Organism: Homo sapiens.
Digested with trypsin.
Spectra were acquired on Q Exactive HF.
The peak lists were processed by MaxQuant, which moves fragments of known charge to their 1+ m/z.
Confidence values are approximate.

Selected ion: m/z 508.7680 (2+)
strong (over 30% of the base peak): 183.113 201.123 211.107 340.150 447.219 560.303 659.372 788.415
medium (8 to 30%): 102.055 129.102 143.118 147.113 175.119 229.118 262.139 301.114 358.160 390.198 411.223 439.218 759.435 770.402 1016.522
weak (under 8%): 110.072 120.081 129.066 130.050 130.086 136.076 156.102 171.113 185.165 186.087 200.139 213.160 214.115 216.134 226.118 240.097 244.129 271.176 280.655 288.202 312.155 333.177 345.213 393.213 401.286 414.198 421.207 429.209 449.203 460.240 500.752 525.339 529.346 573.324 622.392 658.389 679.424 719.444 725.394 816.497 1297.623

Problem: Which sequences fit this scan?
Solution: EVEVIGGADK (0.99)

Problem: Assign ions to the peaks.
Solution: 102.055 [a1], 129.066 [internal-GA], 129.102 [y1-H2O], 130.086 [y1-NH3], 143.118 [internal-IG-CO], 147.113 [y1], 171.113 [internal-IG], 185.165 [internal-VI-CO], 186.087 [internal-GGA], 201.123 [a2], 211.107 [b2-H2O], 213.160 [internal-VI], 229.118 [b2], 244.129 [y2-H2O], 262.139 [y2], 280.655 [y6^2], 301.114 [internal-GGAD], 333.177 [y3], 340.150 [b3-H2O], 358.160 [b3], 390.198 [y4], 429.209 [y5-H2O], 439.218 [b4-H2O], 447.219 [y5], 560.303 [y6], 659.372 [y7], 770.402 [y8-H2O], 788.415 [y8], 1016.522 [prec]

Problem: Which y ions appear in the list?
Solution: y1, y2, y3, y4, y5, y6, y7 and y8.

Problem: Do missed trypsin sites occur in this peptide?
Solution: None present.

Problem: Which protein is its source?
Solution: Thymidine kinase, cytosolic (TK1, P04183), residues 171 to 180.